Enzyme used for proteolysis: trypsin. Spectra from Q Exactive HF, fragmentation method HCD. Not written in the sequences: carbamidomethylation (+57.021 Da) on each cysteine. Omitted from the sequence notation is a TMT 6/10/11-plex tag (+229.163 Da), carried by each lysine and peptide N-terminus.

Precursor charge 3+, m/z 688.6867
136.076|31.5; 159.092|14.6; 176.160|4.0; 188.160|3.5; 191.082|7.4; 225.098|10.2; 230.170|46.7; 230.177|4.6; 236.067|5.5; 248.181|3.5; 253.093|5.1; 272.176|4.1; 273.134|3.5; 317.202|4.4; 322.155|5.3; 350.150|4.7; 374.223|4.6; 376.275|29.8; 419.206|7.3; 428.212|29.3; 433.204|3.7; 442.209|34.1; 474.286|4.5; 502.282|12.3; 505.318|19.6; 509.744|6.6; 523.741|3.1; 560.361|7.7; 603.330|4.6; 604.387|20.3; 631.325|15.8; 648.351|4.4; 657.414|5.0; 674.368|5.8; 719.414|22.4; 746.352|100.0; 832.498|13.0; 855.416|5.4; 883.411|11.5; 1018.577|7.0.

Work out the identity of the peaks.
y_1 +K at 376.275; y_2 +E at 505.318; y_3 +V at 604.387; y_4 +D at 719.414; y_5 +L at 832.498; y_6 +W at 1018.577; b_1 +S at 317.202; b_2 +G at 374.223; b_3 +Q at 502.282; b_4 +E at 631.325; b_5 +D at 746.352; b_6 +H at 883.411; b_6^2 at 442.209; b_7^2 +Y at 523.741; b_6-H2O^2 at 433.204; a_3 at 474.286; a_4 at 603.330; a_6 at 855.416; internal-DH-CO at 225.098; internal-DH at 253.093; internal-YW-CO at 322.155; internal-YW at 350.150; imm(Y) at 136.076; imm(W) at 159.092; intact tag at 230.170

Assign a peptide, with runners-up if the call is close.
SGQEDHYWLDVEK
Assignment confidence: 0.99
Could also be: none close